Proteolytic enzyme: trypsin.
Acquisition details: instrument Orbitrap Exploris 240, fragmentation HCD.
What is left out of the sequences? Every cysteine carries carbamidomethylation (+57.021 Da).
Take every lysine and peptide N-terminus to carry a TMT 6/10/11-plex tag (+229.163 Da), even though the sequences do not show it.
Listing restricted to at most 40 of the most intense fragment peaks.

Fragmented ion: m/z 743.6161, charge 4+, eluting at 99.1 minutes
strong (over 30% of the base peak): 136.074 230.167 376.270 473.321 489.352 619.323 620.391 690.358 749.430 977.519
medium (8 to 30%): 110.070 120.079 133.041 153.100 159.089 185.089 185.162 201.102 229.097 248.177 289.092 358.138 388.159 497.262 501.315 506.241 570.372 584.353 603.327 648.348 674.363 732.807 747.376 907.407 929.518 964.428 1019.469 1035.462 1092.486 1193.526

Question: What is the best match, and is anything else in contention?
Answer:
1. EM[+15.9949]LAGCGAGTCQVIVTTPMEMLK (confidence 0.99)

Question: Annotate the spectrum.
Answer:
ion	m/z
imm(C(cam))	133.041
int(PM-CO)	201.102
int(PM)	229.097
cleaved tag	230.167
int(CQ)	289.092
int(PME)	358.138
y1	376.270
int(CQV)	388.159
y2	489.352
b2	506.241
b3	619.323
y3	620.391
b4	690.358
b5	747.376
y4	749.430
b6	907.407
b7	964.428
y6	977.519
b8	1035.462
b9	1092.486
b10	1193.526

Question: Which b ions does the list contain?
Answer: b2, b3, b4, b5, b6, b7, b8, b9 and b10.

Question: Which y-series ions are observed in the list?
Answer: y1, y2, y3, y4 and y6.

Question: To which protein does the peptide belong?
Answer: Mitochondrial glutamate carrier 1 (Slc25a22, Q9D6M3), residues 106 to 128.